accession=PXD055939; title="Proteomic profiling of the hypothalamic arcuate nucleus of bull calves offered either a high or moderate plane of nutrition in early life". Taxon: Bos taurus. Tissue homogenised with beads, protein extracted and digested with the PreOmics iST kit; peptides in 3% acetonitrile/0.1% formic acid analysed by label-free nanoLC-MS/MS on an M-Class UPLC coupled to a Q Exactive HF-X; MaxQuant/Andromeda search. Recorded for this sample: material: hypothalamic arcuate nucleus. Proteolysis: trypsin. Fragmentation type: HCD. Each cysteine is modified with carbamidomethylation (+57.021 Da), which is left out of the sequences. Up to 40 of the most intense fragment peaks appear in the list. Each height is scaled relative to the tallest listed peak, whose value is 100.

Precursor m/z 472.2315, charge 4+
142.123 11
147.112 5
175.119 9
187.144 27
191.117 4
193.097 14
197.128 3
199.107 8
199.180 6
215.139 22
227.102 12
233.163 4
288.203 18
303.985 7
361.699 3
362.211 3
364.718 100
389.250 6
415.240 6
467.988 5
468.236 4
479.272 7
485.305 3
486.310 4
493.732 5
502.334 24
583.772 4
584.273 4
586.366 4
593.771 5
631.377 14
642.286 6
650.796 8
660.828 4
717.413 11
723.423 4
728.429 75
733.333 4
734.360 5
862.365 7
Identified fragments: [(175.119, "y1 +R"), (586.366, "y5"), (723.423, "y6 +H"), (479.272, "y8^2+ +PH"), (660.828, "y11^2+ +DTM[Oxidation]"), (734.360, "y12^2+ +F")]
Matches:
1. ASM[Oxidation]LFDTM[Oxidation]PHHLALNR [0.90]
Elemental formula: C81H128N24O24S2 | Theoretical neutral mass: 1884.8975 Da | Precursor error: -0.3 ppm | Explained intensity: 7% | Bond coverage: 6 of 15 | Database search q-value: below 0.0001 | Protein: Microtubule associated protein 1B (MAP1B, A0A3Q1MTY6) | Protein's organism: Bos taurus | Neutral mass: 1884.897 Da
Probable second peptide in the scan: ITPELLTR/2 at m/z 471.78, with b2 215.139, y3 389.250, y4 502.334, y5 631.377, y6 728.429